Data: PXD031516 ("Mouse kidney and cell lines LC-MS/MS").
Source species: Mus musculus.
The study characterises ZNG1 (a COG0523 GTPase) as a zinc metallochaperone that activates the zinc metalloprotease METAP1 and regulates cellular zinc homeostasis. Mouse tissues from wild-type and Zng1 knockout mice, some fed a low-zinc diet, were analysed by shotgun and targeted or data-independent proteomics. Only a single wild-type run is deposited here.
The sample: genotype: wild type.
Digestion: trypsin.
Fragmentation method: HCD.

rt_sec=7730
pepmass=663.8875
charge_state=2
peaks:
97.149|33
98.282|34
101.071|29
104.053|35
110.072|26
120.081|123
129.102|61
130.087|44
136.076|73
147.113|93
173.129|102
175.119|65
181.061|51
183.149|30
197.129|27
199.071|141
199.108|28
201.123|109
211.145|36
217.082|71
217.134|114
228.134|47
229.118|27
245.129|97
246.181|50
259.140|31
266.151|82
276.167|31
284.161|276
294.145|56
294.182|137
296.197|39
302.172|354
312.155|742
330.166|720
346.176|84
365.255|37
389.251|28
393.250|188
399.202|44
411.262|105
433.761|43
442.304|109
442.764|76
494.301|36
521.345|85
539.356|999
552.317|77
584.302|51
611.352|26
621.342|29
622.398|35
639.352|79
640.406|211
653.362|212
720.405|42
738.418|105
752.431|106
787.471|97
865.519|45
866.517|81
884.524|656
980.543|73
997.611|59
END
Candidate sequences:
  [Acetyl]-SSILPFTPPVVK | 99%
Modified residues: acetylation on the N-terminus
Theoretical neutral mass: 1325.7595 Da
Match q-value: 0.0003
Protein: Mothers against decapentaplegic homolog 2 (Smad2, Q62432)
Location: 2-13
Protein's organism: Mus musculus
Observed mass: 1325.760 Da
What each peak is: 120.081 (immonium F) | 129.102 (y_1-H2O) | 130.087 (y_1-NH3) | 147.113 (y_1) | 173.129 (int SI-CO) | 183.149 (int LP-CO) | 197.129 (int PV) | 199.071 (b_2-H2O) | 199.108 (int TP) | 201.123 (int SI) | 211.145 (int LP) | 217.082 (b_2) | 217.134 (int PF-CO) | 245.129 (int PF) | 246.181 (y_2) | 294.182 (int PPV) | 296.197 (int PVV) | 302.172 (a_3) | 312.155 (b_3-H2O) | 330.166 (b_3) | 346.176 (int PFT) | 393.250 (int PPVV) | 411.262 (int SILP) | 433.761 (y_8-H2O(2+)) | 442.304 (y_4) | 442.764 (y_8(2+)) | 539.356 (y_5) | 622.398 (y_6-H2O) | 639.352 (int PFTPPV) | 640.406 (y_6) | 787.471 (y_7) | 866.517 (y_8-H2O) | 884.524 (y_8) | 997.611 (y_9)